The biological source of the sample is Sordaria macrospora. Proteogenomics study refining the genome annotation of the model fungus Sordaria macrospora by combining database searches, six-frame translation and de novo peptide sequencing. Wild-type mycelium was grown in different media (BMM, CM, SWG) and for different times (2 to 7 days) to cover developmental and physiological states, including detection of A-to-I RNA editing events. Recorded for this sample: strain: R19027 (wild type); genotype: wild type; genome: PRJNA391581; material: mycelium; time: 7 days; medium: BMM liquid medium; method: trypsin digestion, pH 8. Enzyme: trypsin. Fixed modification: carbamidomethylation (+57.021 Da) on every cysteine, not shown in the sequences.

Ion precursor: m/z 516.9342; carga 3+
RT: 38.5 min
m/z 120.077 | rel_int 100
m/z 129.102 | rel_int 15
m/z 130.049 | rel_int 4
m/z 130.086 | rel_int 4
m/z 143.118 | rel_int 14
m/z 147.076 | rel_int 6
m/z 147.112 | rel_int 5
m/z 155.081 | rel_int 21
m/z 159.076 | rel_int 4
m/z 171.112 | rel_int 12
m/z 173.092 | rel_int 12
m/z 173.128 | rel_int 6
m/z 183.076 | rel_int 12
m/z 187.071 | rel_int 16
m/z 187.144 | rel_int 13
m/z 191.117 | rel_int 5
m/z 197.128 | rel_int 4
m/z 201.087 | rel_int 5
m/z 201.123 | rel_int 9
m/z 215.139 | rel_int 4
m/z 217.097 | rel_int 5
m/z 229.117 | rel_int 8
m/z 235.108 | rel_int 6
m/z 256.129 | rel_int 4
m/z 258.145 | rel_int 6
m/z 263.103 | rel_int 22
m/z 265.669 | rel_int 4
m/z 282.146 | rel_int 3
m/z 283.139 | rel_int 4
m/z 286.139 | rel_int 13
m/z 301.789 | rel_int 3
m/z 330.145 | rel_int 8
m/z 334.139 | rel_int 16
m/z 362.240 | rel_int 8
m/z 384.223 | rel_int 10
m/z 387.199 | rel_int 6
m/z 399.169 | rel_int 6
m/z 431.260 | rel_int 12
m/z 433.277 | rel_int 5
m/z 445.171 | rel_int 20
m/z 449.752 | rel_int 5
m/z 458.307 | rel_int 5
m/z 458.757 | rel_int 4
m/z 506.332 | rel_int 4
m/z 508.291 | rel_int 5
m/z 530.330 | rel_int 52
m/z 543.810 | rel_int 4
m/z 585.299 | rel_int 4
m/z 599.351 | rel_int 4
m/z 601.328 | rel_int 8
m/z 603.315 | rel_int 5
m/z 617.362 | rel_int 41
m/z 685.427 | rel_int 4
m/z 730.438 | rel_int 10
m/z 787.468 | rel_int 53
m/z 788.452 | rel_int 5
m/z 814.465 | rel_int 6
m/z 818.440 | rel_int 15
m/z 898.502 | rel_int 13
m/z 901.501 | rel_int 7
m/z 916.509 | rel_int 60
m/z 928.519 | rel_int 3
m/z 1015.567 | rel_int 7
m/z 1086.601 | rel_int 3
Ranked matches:
- EAFDAVEGLSPASKK: 0.99
Calculated monoisotopic mass: 1547.7831 Da
Precursor error: -1.5 ppm
Explained intensity: 67%
Bonds covered: 12 of 14
Source protein: Uncharacterized protein (SMACR_07064, A0A8S9A0S4)
Species: Sordaria macrospora
Order not fixed by the main ion series: E1-A2, S13-K14
Peak identities: 916.51 y(9) | 787.47 y(8) | 530.33 y(5) | 617.36 y(6) | 263.10 internal-FD | 445.17 b(4)-H2O | 187.07 internal-DA | 334.14 internal-AFD | 129.10 y(1)-H2O | 143.12 internal-AV-CO | 898.50 y(9)-H2O | 286.14 internal-DAV | 173.09 a(2) | 171.11 internal-AV | 183.08 b(2)-H2O | 730.44 y(7) | 384.22 internal-PASK | 201.12 internal-LS | 330.15 b(3)-H2O | 362.24 y(3) | 229.12 internal-VE | 601.33 y(12)^2+ | 1015.57 y(10) | 235.11 internal-FD-CO | 173.13 internal-LS-CO | 258.15 internal-GLS | 147.11 y(1) | 201.09 b(2) | 508.29 y(10)^2+ | 449.75 y(9)-H2O^2+ | 433.28 y(4) | 543.81 y(11)^2+ | 265.67 y(5)^2+ | 159.08 internal-AS | 256.13 internal-SPA | 130.09 y(1)-NH3 | 458.76 y(9)^2+ | 599.35 y(6)-H2O | 1086.60 y(11)